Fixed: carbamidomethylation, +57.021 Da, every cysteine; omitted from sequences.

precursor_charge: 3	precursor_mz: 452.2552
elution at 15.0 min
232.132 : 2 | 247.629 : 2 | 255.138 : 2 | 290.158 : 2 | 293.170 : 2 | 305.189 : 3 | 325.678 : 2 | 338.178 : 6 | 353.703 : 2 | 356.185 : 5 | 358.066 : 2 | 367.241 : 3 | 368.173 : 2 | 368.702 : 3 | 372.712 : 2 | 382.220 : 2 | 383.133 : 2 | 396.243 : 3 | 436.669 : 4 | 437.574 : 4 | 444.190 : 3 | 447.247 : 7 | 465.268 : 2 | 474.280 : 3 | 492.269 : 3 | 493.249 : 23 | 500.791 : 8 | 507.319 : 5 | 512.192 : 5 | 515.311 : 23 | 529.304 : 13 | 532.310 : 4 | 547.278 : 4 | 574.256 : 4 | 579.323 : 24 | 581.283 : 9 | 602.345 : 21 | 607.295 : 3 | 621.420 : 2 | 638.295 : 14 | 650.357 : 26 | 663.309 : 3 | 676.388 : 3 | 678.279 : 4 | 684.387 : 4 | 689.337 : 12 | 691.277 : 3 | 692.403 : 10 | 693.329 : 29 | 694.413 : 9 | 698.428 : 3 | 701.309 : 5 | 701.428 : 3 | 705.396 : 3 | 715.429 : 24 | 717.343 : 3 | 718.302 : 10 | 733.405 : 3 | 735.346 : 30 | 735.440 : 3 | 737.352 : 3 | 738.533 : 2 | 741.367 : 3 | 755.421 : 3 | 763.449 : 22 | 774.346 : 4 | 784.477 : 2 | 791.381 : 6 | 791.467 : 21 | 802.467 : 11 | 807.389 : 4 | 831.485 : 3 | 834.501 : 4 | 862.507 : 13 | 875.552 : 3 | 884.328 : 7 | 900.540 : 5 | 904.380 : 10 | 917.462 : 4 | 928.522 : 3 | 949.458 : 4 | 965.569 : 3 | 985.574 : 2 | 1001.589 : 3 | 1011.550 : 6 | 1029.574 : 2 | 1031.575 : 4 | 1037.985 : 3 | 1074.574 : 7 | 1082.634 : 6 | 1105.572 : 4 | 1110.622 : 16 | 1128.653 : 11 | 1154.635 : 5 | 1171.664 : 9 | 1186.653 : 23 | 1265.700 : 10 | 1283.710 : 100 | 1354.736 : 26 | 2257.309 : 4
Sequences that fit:
- APIRPDIVHTVH 65%
- something else 35%
Ion assignments: {"255.138": "y2", "325.678": "b6++", "338.178": "y3-H2O", "356.185": "y3", "367.241": "internal PIR", "382.220": "b7++", "493.249": "y4", "579.323": "internal PIRPD", "650.357": "b6", "692.403": "internal PIRPDI", "705.396": "y6", "735.440": "a7", "763.449": "b7", "862.507": "b8", "917.462": "y8", "1186.653": "y10", "1265.700": "y11-H2O", "1283.710": "y11"}

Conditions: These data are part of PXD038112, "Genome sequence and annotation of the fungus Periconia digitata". Species: Periconia digitata. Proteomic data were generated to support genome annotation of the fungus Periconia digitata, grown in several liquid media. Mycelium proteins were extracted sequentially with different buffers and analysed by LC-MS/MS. Conditions of this sample: strain: Y3 (CNCM I-4278); material: mycelium. Protease for the digest: trypsin. Note that the instrument was timsTOF Pro.